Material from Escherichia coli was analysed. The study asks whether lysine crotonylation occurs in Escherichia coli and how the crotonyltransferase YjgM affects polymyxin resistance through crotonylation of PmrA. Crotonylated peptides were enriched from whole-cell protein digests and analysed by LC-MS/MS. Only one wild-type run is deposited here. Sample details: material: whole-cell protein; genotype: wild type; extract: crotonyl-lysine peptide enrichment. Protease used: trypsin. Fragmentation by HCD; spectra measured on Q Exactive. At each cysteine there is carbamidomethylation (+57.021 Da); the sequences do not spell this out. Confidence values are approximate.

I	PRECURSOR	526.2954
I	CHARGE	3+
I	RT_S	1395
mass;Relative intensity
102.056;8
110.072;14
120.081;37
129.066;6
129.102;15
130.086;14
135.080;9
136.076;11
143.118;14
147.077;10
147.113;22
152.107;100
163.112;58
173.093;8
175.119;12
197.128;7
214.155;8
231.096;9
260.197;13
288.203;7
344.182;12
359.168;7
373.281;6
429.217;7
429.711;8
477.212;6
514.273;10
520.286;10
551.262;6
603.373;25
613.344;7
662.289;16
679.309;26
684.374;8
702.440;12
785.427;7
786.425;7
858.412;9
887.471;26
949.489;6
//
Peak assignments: 147.113: y1 +K; 260.197: y2 +L; 373.281: y3 +L; 603.373: y5 +TE; 702.440: y6 +V; 551.262: b5; 129.102: y1-H2O; 130.086: y1-NH3; 477.212: b4-NH3; 662.289: b6-NH3; 858.412: b7-NH3; 429.217: b7-H2O++; 429.711: b7-NH3++; 214.155: a2; 344.182: internal TEL; 102.056: imm E; 110.072: imm H
Putative IDs:
1) QLDHGQK[Crotonyl]VTELLK (confidence 0.99)
Calculated mass: 1575.8621 Da
Error: +1.5 ppm
Matched intensity: 34%
Bond coverage: 6 of 12
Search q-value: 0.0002
From protein: ATP synthase subunit alpha (atpA, P0ABB2)
Position in protein: 420-432
Organism: Escherichia coli
Neutral mass: 1575.864 Da
Order not fixed by the main ion series: Q1-G5, Q6-K7, T9-E10